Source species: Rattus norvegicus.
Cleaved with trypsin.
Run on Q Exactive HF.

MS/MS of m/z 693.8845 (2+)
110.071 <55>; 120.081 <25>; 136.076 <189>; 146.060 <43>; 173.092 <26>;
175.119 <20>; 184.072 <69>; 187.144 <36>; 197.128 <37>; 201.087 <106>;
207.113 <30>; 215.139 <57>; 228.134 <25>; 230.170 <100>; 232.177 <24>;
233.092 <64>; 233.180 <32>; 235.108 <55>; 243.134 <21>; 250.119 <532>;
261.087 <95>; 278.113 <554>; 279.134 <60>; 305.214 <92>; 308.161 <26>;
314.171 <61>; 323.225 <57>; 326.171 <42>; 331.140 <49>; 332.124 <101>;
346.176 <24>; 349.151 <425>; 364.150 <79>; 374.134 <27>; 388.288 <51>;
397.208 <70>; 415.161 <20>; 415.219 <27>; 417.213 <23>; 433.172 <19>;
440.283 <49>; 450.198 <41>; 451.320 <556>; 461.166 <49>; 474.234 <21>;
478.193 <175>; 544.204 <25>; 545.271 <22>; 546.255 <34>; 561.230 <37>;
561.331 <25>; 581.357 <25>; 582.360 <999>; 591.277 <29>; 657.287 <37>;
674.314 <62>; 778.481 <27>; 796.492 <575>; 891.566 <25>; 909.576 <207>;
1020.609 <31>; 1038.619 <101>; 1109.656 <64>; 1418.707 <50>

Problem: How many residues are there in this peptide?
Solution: Residues: 9.

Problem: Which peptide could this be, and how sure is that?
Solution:
* NYAELTIMK[+304.2071]	0.99

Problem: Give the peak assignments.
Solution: imm Y 136.076, AE-CO internal 173.092, LT-CO internal 187.144, LT-H2O internal 197.128, AE internal 201.087, YA-CO internal 207.113, LT internal 215.139, YA internal 235.108, EL internal 243.134, a2 250.119, b2-NH3 261.087, b2 278.113, cleaved tag 305.214, AEL internal 314.171, b3-H2O 331.140, b3-NH3 332.124, b3 349.151, YAE internal 364.150, AELT internal 415.219, a4 450.198, y1 451.320, b4-NH3 461.166, b4 478.193, y2 582.360, b5 591.277, b6-H2O 674.314, y4-H2O 778.481, y4 796.492, y5-H2O 891.566, y5 909.576, y6-H2O 1020.609, y6 1038.619, y7 1109.656

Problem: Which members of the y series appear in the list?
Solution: y1, y2, y4, y5, y6 and y7.

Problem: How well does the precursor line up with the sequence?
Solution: The calculated m/z is 693.8847, so the error is -0.3 ppm.